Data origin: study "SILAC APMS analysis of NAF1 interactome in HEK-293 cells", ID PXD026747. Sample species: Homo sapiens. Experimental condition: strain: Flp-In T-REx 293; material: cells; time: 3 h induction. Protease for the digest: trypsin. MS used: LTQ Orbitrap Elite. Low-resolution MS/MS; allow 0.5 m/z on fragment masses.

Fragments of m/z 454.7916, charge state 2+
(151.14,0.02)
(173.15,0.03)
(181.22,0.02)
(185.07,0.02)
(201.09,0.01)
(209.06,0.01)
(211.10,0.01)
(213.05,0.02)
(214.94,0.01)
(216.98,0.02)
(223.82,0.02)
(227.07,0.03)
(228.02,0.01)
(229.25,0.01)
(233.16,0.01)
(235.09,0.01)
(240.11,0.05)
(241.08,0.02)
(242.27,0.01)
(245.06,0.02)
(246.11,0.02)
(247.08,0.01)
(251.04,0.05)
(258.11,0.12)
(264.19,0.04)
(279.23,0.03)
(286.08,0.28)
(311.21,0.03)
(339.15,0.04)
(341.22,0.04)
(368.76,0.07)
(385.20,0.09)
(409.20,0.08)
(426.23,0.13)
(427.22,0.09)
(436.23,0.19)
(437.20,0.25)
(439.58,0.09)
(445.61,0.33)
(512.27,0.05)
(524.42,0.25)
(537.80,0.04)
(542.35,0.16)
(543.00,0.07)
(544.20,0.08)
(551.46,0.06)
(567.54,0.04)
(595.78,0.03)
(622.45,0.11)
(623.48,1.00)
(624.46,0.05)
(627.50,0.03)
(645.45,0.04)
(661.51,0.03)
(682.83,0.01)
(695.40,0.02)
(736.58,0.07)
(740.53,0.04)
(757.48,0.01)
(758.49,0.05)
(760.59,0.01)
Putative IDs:
1) DGIVFLLK[Label:2H(4)]	0.99
Calculated mass: 907.5681 Da; Mass error: +0.6 ppm; Source protein: Vang-like protein 2 (VANGL2, Q9ULK5); Protein positions: 474-481; Measured neutral mass: 907.569 Da; Order not fixed by the main ion series: D1-G2, F5-L6
Peak identities:
173.15 b2
258.11 a3
264.19 y2
286.08 b3
368.76 y6^2+
385.20 b4
445.61 precursor-H2O^2+
524.42 y4
623.48 y5
624.46 y5 13C
627.50 b6-H2O
645.45 b6
736.58 y6
740.53 b7-H2O
758.49 b7